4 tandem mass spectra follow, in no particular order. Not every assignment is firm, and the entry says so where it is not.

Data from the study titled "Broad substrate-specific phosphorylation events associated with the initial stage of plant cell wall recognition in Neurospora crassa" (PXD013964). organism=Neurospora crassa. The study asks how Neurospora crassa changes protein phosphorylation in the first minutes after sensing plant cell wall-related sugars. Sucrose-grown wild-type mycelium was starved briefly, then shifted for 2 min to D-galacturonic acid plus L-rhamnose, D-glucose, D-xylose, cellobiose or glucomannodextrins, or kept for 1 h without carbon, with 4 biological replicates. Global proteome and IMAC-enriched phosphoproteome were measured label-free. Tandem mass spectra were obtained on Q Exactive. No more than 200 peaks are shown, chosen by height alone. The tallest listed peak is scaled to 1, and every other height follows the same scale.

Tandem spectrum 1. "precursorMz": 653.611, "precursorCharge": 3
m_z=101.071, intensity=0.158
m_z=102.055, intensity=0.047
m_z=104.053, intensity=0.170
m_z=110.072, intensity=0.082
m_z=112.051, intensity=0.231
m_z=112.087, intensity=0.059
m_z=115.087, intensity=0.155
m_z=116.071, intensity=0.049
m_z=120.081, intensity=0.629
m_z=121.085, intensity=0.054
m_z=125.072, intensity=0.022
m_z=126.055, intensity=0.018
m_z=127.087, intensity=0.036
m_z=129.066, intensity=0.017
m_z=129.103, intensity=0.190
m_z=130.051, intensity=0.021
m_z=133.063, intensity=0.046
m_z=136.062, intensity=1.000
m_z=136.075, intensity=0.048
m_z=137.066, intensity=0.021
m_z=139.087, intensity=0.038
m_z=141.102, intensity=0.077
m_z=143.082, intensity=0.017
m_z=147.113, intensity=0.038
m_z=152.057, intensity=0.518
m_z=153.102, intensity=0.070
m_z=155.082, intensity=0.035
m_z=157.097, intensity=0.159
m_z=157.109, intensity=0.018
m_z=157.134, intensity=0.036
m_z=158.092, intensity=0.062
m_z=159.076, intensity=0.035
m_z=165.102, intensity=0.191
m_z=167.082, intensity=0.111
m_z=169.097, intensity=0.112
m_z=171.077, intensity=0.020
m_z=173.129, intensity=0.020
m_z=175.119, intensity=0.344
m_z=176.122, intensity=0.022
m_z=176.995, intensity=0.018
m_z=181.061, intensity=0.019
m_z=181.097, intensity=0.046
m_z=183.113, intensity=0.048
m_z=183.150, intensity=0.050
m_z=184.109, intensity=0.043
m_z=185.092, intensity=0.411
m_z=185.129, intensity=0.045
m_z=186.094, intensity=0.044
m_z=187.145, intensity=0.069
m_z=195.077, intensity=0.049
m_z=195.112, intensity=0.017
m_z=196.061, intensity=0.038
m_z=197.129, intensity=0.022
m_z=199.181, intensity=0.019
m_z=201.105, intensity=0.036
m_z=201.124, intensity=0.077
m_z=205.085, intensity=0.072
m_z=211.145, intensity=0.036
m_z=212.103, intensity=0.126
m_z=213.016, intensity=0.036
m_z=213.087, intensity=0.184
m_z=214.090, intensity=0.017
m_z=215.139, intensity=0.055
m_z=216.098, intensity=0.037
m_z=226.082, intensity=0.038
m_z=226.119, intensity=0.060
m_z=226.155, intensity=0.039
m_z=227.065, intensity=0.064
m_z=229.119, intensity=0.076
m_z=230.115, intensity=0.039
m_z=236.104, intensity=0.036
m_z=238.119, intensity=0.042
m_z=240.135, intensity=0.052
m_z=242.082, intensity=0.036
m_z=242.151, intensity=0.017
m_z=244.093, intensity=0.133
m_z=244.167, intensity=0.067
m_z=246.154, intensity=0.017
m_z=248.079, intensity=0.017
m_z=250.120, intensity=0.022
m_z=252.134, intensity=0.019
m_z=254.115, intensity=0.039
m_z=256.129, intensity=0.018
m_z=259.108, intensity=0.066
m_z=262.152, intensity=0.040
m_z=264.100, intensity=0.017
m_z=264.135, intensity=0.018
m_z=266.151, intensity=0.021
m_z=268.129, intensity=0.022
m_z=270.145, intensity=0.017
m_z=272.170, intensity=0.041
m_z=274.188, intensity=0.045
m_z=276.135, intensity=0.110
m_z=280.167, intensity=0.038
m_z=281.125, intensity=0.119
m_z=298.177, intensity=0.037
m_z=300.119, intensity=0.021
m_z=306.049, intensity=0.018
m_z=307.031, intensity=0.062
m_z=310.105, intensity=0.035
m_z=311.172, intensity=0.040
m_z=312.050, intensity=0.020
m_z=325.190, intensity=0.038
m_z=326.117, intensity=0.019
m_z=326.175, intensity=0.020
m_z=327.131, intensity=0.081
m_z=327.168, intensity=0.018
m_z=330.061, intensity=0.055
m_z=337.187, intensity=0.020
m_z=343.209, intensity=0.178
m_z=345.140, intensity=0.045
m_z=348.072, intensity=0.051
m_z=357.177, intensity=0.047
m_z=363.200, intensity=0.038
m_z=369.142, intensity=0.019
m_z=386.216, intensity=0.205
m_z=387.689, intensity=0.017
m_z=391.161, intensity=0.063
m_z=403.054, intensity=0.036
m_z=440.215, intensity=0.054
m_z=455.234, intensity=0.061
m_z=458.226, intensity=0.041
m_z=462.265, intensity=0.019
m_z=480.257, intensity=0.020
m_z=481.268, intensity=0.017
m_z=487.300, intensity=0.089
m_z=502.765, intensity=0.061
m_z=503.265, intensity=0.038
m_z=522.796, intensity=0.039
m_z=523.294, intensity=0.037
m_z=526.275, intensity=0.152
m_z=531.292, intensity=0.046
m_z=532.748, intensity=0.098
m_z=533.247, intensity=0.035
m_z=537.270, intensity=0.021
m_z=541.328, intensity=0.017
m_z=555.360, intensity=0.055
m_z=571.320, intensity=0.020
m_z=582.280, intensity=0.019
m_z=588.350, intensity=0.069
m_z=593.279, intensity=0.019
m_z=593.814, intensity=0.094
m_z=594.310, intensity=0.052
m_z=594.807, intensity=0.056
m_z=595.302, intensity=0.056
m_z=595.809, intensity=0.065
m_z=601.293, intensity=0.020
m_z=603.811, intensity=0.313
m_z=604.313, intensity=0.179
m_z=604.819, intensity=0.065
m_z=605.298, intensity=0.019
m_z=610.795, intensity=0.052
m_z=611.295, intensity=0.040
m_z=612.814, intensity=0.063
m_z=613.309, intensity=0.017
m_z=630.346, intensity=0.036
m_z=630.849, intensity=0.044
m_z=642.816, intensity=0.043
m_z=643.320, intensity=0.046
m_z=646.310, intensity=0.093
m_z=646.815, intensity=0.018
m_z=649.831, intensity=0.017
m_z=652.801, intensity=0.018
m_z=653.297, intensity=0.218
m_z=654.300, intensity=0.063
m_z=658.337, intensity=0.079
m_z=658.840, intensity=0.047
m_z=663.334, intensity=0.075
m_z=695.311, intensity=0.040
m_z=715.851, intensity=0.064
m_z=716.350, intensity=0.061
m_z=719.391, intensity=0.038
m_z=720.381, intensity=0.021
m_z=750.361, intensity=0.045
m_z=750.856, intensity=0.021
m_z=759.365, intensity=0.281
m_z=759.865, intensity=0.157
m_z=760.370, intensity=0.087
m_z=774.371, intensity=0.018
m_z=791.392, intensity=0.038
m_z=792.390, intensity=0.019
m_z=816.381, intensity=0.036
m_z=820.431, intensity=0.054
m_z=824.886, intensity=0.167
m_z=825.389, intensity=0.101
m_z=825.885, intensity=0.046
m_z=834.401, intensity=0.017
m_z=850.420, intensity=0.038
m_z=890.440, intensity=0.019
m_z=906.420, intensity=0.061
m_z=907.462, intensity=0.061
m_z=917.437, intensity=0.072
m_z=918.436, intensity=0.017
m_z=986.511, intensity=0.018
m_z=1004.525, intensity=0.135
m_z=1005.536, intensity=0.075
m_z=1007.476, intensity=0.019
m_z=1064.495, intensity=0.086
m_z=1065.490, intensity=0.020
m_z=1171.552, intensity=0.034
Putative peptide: DPMSDEIRPSSDS(+79.97)VTSR
How sure: 75%
Could also be: DPMSDEIRPSS(+79.97)DSVTSR, 10%; DPMSDEIRPS(+79.97)SDSVTSR, 5%
Ion assignments for the leading candidate: a(2) = 185.092, y(1) = 175.119, y(14)-H3PO4 2+ = 759.365, b(2) = 213.087, immonium M = 104.053, y(15)-H3PO4 2+ = 824.886, y(14)-H3PO4 2+ M+1 = 759.865, y(15)-H3PO4 2+ M+1 = 825.389, y(11)-H3PO4 2+ = 593.814, y(14)-H3PO4 2+ M+2 = 760.370, y(12)-H3PO4 2+ = 658.337, y(9)-H3PO4 = 917.437, y(13)-H3PO4 2+ = 715.851, y(1)-NH3 = 158.092, y(13)-H3PO4 2+ M+1 = 716.350, immonium R-NH3 = 112.087, y(11)-H3PO4 2+ M+3 = 595.302, y(11)-H3PO4 2+ M+2 = 594.807, y(11)-H3PO4 2+ M+1 = 594.310, b(2)-H2O = 195.077, y(12)-H3PO4 2+ M+1 = 658.840, immonium E = 102.055, y(15)-H3PO4 2+ M+2 = 825.885, y(5)-H3PO4 = 531.292, a(2) M+1 = 186.094, y(2) = 262.152, y(3) = 363.200, y(1) M+1 = 176.122, y(10)-H3PO4 2+ = 537.270, y(5)-H3PO4 2+ = 266.151, y(4) = 462.265, b(3)-H2O = 326.117, y(1)-H2O = 157.109, b(2) M+1 = 214.090, y(9)-H3PO4 M+1 = 918.436

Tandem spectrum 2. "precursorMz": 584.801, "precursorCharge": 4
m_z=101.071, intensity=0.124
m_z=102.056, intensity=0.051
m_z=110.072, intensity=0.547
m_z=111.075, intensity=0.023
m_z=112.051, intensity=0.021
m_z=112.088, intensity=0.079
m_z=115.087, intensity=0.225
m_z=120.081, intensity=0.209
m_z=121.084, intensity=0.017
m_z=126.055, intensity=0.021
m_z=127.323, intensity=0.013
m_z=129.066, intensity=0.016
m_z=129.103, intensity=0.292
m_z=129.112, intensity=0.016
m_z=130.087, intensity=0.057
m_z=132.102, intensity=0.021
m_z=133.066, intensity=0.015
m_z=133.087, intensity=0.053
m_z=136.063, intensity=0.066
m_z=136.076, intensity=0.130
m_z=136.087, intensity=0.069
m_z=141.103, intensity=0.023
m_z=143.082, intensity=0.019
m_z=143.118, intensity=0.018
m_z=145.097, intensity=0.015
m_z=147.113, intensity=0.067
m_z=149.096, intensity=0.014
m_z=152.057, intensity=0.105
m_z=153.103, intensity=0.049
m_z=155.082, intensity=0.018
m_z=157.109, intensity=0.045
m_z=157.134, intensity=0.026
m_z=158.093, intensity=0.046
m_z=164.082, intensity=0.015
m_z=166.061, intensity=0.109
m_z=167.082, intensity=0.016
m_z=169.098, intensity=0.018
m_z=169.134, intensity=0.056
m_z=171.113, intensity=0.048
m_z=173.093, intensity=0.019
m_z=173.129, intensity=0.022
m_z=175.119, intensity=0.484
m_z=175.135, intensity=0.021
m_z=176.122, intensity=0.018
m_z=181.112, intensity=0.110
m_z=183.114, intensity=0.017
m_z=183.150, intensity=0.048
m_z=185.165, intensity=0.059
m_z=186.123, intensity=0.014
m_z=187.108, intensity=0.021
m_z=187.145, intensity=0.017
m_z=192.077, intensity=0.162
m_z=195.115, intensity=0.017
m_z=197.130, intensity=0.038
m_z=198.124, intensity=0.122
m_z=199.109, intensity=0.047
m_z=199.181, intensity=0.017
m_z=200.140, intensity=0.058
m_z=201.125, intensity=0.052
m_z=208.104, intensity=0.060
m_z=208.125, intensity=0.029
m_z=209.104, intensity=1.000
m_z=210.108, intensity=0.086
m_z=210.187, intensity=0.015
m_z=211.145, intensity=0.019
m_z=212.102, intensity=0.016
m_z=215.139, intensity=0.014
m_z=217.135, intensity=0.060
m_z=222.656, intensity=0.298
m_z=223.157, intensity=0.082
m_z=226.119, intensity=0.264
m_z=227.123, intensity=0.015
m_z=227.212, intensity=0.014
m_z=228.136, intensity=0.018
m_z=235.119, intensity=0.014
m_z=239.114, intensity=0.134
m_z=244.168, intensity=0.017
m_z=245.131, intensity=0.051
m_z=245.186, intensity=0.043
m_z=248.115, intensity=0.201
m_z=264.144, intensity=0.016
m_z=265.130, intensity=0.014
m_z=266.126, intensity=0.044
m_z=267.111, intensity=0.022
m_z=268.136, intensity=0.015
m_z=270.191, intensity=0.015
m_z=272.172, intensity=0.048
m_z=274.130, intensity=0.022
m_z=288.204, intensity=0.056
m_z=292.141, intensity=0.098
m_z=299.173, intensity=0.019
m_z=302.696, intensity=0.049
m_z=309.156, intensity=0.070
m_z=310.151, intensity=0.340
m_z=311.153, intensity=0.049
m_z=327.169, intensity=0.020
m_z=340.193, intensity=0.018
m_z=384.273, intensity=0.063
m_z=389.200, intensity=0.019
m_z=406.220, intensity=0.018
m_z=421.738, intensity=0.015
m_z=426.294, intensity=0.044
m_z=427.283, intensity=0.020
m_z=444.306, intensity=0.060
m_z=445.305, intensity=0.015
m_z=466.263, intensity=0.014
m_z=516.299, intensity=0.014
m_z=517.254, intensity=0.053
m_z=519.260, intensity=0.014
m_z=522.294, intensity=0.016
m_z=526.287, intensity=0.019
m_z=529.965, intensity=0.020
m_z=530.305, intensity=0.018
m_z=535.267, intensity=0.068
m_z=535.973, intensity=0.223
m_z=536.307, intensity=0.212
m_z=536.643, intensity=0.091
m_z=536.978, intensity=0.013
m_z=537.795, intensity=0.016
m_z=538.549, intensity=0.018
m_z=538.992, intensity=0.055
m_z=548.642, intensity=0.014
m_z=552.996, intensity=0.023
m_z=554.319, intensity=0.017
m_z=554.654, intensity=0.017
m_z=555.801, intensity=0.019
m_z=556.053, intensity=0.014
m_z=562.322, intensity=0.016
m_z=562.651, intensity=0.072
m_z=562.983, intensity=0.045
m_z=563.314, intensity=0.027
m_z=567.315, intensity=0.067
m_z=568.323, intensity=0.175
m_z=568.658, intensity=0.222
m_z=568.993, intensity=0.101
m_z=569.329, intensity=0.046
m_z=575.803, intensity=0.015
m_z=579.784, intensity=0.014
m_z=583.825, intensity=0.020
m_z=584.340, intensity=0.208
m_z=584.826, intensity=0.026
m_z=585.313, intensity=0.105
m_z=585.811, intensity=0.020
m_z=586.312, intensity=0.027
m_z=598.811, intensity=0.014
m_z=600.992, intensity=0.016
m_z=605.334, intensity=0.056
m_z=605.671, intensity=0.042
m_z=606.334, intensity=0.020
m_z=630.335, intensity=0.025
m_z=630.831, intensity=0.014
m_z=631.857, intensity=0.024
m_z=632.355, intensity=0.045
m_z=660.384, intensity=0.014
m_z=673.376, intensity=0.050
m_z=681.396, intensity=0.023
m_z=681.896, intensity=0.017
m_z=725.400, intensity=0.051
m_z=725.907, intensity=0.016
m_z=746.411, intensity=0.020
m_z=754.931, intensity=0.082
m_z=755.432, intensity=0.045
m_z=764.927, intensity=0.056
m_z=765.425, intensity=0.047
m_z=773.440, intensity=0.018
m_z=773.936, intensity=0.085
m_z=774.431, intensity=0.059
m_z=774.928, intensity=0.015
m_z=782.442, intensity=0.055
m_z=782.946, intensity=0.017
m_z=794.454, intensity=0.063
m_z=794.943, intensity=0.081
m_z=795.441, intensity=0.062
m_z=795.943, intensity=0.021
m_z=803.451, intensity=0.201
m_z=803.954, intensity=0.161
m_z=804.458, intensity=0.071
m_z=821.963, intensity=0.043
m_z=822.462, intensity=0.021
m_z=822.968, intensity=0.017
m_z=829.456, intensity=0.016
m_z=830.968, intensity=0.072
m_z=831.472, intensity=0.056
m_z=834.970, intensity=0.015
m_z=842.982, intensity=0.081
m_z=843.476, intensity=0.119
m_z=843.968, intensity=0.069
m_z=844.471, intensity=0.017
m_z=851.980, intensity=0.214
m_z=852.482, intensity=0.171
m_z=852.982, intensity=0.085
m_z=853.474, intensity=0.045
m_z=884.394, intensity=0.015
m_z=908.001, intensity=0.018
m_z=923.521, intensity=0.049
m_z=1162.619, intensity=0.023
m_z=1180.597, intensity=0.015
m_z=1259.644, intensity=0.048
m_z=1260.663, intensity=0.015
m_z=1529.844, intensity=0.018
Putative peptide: AHTPQPPFVARPPS(+79.97)VNDIRR with an M+1 precursor
How sure: 99%
Intensity explained: 48%
Cleavages seen: 6 of 19
Ion assignments: b(2) = 209.104, immonium H = 110.072, y(1) = 175.119, b(3) = 310.151, y(3) 2+ = 222.656, int. PQ = 226.119, y(15)-H3PO4 2+ = 851.980, immonium F = 120.081, y(14)-H3PO4 2+ = 803.451, y(15)-H3PO4 2+ M+1 = 852.482, y(14)-H3PO4 2+ M+1 = 803.954, int. HT = 239.114, immonium Q = 101.071, int. PQ-CO = 198.124, a(2) = 181.112, b(3)-H2O = 292.141, b(2) M+1 = 210.108, y(15)-H3PO4 2+ M+2 = 852.982, y(3) 2+ M+1 = 223.157, y(13)-H3PO4 2+ = 754.931, immonium R-NH3 = 112.088, y(14)-H3PO4 2+ M+2 = 804.458, int. TPQ-H2O = 309.156, b(5) = 535.267, int. PF-CO = 217.135, y(3) = 444.306, b(5)-H2O = 517.254, int. PF = 245.131, y(5) = 673.376, b(3) M+1 = 311.153, int. VA = 171.113, int. TP = 199.109, y(1)-NH3 = 158.093, y(1)-H2O = 157.109, y(13)-H3PO4 2+ M+1 = 755.432, y(15)-H3PO4 2+ M+3 = 853.474, y(11)-H3PO4 2+ M+1 = 632.355, y(3)-H2O = 426.294, y(11)-H3PO4 2+ = 631.857, immonium H M+1 = 111.075, y(12)-H3PO4 2+ = 681.396, y(3)-NH3 = 427.283, int. TPQ = 327.169, y(1) M+1 = 176.122, int. VA-CO = 143.118, y(12)-H3PO4 2+ M+1 = 681.896, int. PP = 195.115, immonium F M+1 = 121.084, immonium R = 129.112, int. IR = 270.191, y(3) M+1 = 445.305, b(5) 2+ = 268.136, int. PQ M+1 = 227.123

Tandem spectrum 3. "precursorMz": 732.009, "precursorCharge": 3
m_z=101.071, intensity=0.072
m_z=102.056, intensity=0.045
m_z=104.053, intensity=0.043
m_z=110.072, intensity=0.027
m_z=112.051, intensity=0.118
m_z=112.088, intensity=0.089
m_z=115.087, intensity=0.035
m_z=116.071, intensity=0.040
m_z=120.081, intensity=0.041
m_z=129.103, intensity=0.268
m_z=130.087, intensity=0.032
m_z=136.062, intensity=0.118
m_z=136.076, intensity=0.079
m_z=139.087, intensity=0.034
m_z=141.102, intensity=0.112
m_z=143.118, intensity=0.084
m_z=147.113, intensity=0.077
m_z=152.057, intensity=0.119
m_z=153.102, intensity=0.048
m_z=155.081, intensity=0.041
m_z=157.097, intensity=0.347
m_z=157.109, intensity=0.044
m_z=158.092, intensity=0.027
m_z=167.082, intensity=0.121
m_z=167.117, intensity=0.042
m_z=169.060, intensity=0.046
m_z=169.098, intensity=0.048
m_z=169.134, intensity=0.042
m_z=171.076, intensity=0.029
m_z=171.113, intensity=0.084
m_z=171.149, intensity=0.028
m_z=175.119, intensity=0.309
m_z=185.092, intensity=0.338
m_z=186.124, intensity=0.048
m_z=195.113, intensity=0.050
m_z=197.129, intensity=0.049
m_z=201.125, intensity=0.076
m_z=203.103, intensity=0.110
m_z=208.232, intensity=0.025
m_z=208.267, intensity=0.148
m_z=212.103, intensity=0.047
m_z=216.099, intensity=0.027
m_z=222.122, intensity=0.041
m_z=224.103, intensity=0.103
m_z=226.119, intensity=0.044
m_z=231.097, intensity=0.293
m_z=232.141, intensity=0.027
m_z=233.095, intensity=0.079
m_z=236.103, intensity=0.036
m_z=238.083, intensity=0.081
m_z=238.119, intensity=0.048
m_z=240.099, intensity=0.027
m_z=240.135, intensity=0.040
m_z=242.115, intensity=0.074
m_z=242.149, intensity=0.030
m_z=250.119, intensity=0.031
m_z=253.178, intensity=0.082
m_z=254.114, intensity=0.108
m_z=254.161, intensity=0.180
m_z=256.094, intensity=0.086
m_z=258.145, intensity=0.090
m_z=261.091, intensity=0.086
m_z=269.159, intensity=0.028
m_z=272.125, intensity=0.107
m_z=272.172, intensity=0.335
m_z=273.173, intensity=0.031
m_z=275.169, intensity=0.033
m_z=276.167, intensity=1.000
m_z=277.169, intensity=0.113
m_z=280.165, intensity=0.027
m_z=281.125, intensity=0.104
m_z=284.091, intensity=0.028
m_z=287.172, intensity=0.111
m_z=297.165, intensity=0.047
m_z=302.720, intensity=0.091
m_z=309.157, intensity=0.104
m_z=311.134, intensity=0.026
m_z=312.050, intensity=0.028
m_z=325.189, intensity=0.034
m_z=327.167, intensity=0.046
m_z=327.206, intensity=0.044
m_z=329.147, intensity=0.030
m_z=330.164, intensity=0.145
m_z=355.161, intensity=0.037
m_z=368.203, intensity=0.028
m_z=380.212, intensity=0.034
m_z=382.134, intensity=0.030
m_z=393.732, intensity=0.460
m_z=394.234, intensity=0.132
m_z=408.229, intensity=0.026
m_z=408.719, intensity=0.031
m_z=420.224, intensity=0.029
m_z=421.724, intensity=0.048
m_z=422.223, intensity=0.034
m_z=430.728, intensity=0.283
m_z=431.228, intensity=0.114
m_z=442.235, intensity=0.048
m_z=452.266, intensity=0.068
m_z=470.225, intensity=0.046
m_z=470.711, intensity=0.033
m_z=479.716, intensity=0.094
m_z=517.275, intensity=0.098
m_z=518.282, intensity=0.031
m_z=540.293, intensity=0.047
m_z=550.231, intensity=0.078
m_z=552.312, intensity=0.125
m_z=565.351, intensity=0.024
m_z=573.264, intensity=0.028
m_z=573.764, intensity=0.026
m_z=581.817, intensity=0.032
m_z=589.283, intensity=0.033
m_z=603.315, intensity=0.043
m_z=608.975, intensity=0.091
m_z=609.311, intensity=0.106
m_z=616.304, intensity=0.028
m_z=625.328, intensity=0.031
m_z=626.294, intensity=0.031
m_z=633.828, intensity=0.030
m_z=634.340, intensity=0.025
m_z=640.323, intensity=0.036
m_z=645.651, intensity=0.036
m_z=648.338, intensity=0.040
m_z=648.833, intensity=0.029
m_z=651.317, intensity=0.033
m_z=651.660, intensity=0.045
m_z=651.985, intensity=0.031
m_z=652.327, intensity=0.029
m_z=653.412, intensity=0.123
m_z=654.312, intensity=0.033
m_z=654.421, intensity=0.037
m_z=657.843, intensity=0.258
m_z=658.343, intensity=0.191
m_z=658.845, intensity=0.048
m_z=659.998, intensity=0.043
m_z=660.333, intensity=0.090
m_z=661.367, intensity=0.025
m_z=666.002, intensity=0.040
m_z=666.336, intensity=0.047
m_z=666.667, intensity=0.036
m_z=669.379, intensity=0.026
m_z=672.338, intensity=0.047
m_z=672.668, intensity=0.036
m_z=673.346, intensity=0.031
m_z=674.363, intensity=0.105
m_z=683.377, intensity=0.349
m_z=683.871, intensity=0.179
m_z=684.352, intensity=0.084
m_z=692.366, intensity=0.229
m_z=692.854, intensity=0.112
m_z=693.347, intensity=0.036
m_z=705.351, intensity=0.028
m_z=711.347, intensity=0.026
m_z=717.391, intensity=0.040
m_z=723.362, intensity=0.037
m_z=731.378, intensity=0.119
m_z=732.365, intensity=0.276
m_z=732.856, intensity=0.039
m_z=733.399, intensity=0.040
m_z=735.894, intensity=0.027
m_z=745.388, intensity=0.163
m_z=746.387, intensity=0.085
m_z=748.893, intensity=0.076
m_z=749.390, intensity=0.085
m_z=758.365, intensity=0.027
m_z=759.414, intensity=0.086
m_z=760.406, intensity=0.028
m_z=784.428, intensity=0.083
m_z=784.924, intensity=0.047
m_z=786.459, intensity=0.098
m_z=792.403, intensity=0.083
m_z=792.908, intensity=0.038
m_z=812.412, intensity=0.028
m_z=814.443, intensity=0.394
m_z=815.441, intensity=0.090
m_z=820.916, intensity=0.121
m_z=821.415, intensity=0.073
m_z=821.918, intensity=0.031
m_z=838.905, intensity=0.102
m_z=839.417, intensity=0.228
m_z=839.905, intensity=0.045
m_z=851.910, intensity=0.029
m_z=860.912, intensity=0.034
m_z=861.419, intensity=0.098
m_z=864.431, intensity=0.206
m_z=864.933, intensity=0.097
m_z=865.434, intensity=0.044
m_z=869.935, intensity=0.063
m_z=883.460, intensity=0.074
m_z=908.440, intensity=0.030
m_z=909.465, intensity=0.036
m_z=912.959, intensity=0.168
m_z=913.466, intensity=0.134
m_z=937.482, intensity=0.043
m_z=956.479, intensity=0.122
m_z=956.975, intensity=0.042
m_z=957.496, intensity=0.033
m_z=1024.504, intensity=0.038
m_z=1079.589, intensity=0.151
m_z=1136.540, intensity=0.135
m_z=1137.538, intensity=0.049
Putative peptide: SPSPSGSLS(+79.97)PSSAADLRPSSAR
How sure: 95%
Intensity explained: 26%
Cleavages seen: 7 of 21
Ion assignments: y(7) 2+ = 393.732, a(2) = 157.097, b(2) = 185.092, y(1) = 175.119, y(13) 2+ = 657.843, y(18)-H3PO4 2+ = 864.431, y(13) 2+ M+1 = 658.343, y(19)-H3PO4 2+ = 912.959, y(19)-H3PO4 2+ M+1 = 913.466, y(7) 2+ M+1 = 394.234, y(20)-H3PO4 2+ = 956.479, b(2)-H2O = 167.082, y(17)-H3PO4 2+ = 820.916, b(3)-H2O = 254.114, b(3) = 272.125, int. PSG-H2O = 224.103, y(7) = 786.459, y(5) = 517.275, y(18)-H3PO4 2+ M+1 = 864.933, int. GSL = 258.145, immonium R-NH3 = 112.088, y(15)-H3PO4 2+ M+1 = 749.390, y(15)-H3PO4 2+ = 748.893, int. PSG = 242.115, y(17)-H3PO4 2+ M+1 = 821.415, int. PSGSL = 442.235, y(13) 2+ M+2 = 658.845, y(18)-H3PO4 2+ M+2 = 865.434, y(1)-H2O = 157.109, y(20)-H3PO4 2+ M+1 = 956.975, int. GSL-H2O = 240.135, y(17)-H2O 2+ = 860.912, y(17)-H3PO4 2+ M+2 = 821.918, y(5) M+1 = 518.282, int. SPSG = 329.147, y(4) = 420.224, y(1)-NH3 = 158.092

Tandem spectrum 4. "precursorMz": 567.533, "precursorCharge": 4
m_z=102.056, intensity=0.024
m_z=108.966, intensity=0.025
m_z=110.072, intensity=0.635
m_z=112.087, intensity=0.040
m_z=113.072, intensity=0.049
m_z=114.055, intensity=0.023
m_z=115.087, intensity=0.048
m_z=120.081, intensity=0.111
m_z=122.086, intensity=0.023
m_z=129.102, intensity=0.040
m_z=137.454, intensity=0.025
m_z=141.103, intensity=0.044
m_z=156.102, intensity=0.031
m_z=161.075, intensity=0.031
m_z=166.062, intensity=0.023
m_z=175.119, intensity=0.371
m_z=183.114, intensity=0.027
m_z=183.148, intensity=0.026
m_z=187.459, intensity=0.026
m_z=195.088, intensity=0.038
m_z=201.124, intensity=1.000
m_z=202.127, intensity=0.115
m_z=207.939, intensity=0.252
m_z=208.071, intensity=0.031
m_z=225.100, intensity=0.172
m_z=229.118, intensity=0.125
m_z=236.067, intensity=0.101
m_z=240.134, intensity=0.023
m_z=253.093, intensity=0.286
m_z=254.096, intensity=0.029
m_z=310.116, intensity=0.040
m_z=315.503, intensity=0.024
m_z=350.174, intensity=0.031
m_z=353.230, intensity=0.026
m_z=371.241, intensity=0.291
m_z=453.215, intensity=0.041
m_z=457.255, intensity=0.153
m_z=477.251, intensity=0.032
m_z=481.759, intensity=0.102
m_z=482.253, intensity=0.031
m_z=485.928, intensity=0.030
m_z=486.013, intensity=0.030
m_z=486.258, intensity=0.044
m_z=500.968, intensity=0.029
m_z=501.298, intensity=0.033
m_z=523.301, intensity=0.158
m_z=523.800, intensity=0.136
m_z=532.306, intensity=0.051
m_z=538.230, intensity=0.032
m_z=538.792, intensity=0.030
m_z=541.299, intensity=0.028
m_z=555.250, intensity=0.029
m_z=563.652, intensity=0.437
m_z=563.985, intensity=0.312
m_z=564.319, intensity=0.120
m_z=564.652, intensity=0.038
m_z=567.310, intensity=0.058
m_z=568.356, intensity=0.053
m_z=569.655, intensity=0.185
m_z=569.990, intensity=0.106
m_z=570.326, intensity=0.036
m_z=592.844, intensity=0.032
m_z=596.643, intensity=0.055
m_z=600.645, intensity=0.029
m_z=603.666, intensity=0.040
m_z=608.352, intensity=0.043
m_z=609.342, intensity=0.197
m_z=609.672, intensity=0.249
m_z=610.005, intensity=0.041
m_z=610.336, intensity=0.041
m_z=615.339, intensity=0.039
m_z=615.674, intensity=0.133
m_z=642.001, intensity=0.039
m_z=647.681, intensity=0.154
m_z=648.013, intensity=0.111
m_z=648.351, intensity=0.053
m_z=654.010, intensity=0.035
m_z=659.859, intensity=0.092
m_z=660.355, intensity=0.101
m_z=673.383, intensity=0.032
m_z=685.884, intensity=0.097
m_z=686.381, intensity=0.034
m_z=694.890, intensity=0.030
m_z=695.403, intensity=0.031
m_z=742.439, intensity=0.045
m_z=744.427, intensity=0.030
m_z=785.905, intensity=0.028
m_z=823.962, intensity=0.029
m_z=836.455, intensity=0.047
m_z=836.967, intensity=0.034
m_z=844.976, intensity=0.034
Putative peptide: unidentified